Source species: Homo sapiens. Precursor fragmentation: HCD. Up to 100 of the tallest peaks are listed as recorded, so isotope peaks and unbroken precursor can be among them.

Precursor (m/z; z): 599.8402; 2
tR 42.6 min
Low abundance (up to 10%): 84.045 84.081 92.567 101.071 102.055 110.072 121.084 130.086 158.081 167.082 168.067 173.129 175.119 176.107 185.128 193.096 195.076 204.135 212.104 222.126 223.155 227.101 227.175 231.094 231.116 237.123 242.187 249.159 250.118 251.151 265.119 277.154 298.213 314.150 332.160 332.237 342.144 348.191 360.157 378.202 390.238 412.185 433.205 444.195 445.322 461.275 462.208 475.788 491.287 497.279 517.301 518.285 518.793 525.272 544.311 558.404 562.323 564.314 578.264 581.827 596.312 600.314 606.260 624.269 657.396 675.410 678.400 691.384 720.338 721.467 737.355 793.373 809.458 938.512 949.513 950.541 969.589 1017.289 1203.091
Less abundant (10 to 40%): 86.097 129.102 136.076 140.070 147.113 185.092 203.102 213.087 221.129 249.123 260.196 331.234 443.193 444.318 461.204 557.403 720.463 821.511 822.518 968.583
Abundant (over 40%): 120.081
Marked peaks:
84.045	imm E-H2O
84.081	imm K-NH3
86.097	imm L/I
102.055	a1
120.081	imm F
121.084	imm F+i
129.102	y1-H2O
130.086	y1-NH3
136.076	imm Y
147.113	y1
185.128	internal LA
203.102	a2
213.087	b2-H2O
221.129	internal TF-CO
227.175	internal LL
231.094	b2
237.123	internal TY-CO
242.187	y2-H2O
249.123	internal TF
249.159	internal YL-CO
260.196	y2
265.119	internal TY
277.154	internal YL
298.213	internal LLA
331.234	y3
332.237	y3+i
360.157	b3-H2O
378.202	internal TYL
390.238	internal YLL
412.185	internal FTY
444.318	y4
445.322	y4+i
461.204	b4-H2O
461.275	internal YLLA
462.208	b4-H2O+i
475.788	y8-H2O(2+)
491.287	internal TYLL
525.272	internal FTYL
557.403	y5
558.404	y5+i
624.269	b5-H2O
720.463	y6
721.467	y6+i
737.355	b6-H2O
821.511	y7
822.518	y7+i
968.583	y8
969.589	y8+i
Peptide call: ETFTYLLALK (very strong, 99%)
PTMs: none
Theoretical neutral mass: 1197.6645 Da
Protein match: Serine/threonine-protein phosphatase 6 catalytic subunit (PPP6C, O00743)
Position in protein: 91-100
Taxon: Homo sapiens
Order not fixed by the main ion series: E1-T2